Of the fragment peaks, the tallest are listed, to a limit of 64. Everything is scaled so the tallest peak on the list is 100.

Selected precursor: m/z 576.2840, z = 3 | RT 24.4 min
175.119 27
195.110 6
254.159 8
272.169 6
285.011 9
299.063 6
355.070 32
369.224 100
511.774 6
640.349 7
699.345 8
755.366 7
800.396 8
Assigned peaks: {"369.22": "y(3)", "175.12": "y(1)", "800.40": "y(8)", "699.35": "y(7)", "254.16": "b(2)", "755.37": "b(6)", "640.35": "b(5)", "272.17": "y(2)"}
Possible peptides: {"RPKEEDTATGTGDPPR": 0.99}
Modifications: none; Molecular formula: C70H115N23O28; Error: +1.1 ppm; Intensity explained: 75%; Bonds covered: 8 of 15; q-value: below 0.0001; Protein: Ubiquitin carboxyl-terminal hydrolase (USP5, A0A9L0TL35); Position in protein: 111-126; Precursor neutral mass: 1725.830 Da

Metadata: Origin (species): Equus caballus. enzyme=trypsin. Tandem mass spectra were obtained by HCD.